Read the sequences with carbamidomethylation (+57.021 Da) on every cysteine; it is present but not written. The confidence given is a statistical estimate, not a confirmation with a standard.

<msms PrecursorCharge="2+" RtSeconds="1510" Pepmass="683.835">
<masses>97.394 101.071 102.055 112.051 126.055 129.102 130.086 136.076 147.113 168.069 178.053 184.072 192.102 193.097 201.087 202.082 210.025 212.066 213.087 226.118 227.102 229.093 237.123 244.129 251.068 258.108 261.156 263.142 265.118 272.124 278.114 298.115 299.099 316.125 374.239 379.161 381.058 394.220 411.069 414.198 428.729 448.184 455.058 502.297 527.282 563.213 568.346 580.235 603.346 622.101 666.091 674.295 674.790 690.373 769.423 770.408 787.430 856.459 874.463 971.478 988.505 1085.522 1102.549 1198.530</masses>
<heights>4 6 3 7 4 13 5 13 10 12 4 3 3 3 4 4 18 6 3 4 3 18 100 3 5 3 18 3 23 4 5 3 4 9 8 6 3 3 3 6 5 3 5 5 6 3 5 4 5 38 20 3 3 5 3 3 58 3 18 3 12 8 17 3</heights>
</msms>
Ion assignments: 101.071 (imm(Q)); 129.102 (y1-H2O); 130.086 (y1-NH3); 136.076 (imm(Y)); 147.113 (y1); 184.072 (NS-H2O internal); 202.082 (NS internal); 229.093 (NN internal); 237.123 (a2); 244.129 (y2-NH3); 261.156 (y2); 265.118 (b2); 272.124 (SPS internal); 278.114 (YN internal); 298.115 (NNS-H2O internal); 316.125 (NNS internal); 374.239 (y3); 379.161 (b3); 394.220 (y7²⁺); 414.198 (PSTQ internal); 428.729 (y8-H2O²⁺); 502.297 (y4); 527.282 (PSTQI internal); 563.213 (b5-NH3); 580.235 (b5); 603.346 (y5); 690.373 (y6); 769.423 (y7-H2O); 770.408 (y7-NH3); 787.430 (y7); 856.459 (y8-H2O); 874.463 (y8); 971.478 (y9-NH3); 988.505 (y9); 1085.522 (y10-NH3); 1102.549 (y10)
Sequence: TYNNSPSTQINK
Estimated confidence: firm, 99%
Lower-ranked matches: none close
Monoisotopic mass: 1365.6525 Da | Bond coverage: 10 of 11 | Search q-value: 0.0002 | Protein: Striatin N-terminal domain-containing protein (PLOB_00038907, A0ABN8P823) | Protein positions: 707-718 | Observed mass: 1365.655 Da | Order taken from the database: T1-Y2

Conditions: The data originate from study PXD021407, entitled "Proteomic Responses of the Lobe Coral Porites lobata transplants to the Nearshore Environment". The origin of the sample is Porites lobata. Sample details: material: coral fragment; extract: host S9 post-mitochondrial protein fraction, tryptic digest. The protease here was trypsin. Fragment spectra were generated by HCD and measured on Q Exactive.